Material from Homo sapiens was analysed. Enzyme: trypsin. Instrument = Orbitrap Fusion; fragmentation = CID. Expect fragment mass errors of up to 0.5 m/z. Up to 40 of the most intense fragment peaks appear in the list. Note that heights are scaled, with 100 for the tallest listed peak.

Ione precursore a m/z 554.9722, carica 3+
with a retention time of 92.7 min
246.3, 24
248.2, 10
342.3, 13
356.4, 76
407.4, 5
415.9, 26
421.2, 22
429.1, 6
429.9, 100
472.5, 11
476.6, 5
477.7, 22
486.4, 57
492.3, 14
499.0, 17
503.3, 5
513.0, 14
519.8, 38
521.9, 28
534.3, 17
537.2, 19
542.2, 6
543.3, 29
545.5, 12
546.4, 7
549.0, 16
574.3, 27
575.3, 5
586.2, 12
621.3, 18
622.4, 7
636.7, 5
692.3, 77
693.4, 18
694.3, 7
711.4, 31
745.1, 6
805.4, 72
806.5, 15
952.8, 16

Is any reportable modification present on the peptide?
Yes, this peptide carries a TMT 6/10/11-plex tag on the N-terminus and acetylation on K10.

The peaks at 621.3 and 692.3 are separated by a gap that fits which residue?
With a residue mass of 71.0, alanine (A) matches the gap of 71.0.

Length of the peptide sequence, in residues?
Peptide length = 11 residues.

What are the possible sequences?
(tmt)-MVNHFIAEFK(ac)R, 99%

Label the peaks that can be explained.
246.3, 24 [?]
248.2, 10 [?]
342.3, 13 [?]
356.4, 76 [b4(2+)]
407.4, 5 [?]
415.9, 26 [?]
421.2, 22 [?]
429.1, 6 [?]
429.9, 100 [b5(2+)]
472.5, 11 [?]
476.6, 5 [y7(2+)]
477.7, 22 [b6-NH3(2+) or b6-H2O(2+)]
486.4, 57 [b6(2+)]
492.3, 14 [y3]
499.0, 17 [?]
503.3, 5 [?]
513.0, 14 [?]
519.8, 38 [?]
521.9, 28 [b7(2+)]
534.3, 17 [?]
537.2, 19 [?]
542.2, 6 [?]
543.3, 29 [?]
545.5, 12 [y8(2+)]
546.4, 7 [?]
549.0, 16 [precursor-H2O(3+)]
574.3, 27 [b3]
575.3, 5 [b3 isotope]
586.2, 12 [b8(2+)]
621.3, 18 [y4]
622.4, 7 [y4 isotope]
636.7, 5 [?]
692.3, 77 [y5]
693.4, 18 [?]
694.3, 7 [?]
711.4, 31 [b4]
745.1, 6 [b10(2+)]
805.4, 72 [y6]
806.5, 15 [y6 isotope]
952.8, 16 [?]

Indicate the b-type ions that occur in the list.
b3, b4, b5, b6, b7, b8 and b10.